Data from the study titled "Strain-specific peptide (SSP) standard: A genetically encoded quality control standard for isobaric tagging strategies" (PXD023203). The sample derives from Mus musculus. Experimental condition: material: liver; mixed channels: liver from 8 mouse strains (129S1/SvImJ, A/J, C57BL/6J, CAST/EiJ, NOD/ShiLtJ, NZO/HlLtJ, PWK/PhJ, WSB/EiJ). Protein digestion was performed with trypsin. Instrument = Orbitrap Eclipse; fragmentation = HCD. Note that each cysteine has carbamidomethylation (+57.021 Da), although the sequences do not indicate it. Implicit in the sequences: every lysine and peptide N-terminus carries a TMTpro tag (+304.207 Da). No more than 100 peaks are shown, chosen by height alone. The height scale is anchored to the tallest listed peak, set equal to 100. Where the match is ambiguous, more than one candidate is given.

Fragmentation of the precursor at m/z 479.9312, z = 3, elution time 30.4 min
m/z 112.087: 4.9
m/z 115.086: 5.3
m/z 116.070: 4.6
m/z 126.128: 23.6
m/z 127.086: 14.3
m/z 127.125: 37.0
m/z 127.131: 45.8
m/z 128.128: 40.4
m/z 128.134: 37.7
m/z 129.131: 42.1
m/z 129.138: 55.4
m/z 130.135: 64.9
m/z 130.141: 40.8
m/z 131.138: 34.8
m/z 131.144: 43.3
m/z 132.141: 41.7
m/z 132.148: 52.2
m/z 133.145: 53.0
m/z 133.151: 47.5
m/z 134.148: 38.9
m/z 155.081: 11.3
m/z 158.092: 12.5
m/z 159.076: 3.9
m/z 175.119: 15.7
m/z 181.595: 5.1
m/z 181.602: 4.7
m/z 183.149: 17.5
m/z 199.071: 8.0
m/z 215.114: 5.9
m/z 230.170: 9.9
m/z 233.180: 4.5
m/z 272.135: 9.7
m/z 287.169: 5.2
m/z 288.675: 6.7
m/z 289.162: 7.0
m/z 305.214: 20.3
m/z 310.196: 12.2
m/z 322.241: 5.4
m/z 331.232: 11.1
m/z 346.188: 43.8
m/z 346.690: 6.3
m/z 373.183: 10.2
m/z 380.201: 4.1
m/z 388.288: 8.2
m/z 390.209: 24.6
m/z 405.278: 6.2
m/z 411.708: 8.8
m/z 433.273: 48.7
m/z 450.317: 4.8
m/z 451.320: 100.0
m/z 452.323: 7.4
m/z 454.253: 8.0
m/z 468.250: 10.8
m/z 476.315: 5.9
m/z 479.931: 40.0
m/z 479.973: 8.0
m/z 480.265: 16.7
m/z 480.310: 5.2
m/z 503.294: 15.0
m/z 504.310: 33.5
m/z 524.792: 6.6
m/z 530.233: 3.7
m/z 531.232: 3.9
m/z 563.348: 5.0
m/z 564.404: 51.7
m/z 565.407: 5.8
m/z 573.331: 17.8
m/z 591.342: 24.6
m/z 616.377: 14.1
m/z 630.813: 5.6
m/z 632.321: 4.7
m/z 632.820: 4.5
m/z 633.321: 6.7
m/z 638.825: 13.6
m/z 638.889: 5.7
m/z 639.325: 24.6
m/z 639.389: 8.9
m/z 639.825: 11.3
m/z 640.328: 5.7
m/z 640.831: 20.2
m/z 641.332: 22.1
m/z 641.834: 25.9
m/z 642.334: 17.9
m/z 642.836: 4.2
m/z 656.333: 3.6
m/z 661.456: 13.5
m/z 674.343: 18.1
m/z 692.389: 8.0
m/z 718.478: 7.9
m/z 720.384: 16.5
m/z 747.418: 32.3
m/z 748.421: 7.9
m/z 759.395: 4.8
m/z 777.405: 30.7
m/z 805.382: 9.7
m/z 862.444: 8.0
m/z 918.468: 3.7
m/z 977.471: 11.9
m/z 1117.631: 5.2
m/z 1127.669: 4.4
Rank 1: RDDMLITGGR [99%]
PTMs: only the fixed ones | Formula: C53[13C]7H105N17[15N]2O19S | Calculated monoisotopic mass: 1436.7730 Da | Precursor mass error: -0.9 ppm | Intensity explained: 59% | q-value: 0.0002 | Species: Mus musculus | Residues the ladder does not order: none
Interpreted peaks: 112.087 immonium R-NH3, 126.128 reporter ion, 127.125 reporter ion, 127.131 reporter ion, 128.128 reporter ion, 128.134 reporter ion, 129.131 reporter ion, 129.138 reporter ion, 130.135 reporter ion, 130.141 reporter ion, 131.138 reporter ion, 131.144 reporter ion, 132.141 reporter ion, 132.148 reporter ion, 133.145 reporter ion, 133.151 reporter ion, 134.148 reporter ion, 158.092 y1-NH3, 175.119 y1, 215.114 y2-NH3, 272.135 y3-NH3, 288.675 b2^2+, 289.162 y3, 305.214 intact tag, 346.188 b3^2+, 346.690 b3^2+ isotope, 373.183 y4-NH3, 390.209 y4, 411.708 b4^2+, 468.250 b5^2+, 479.931 prec^3+, 480.265 prec^3+ isotope, 503.294 y5, 524.792 b6^2+, 616.377 y6, 674.343 b3-NH3, 747.418 y7, 748.421 y7 isotope, 805.382 b4-NH3, 862.444 y8, 918.468 b5-NH3, 977.471 y9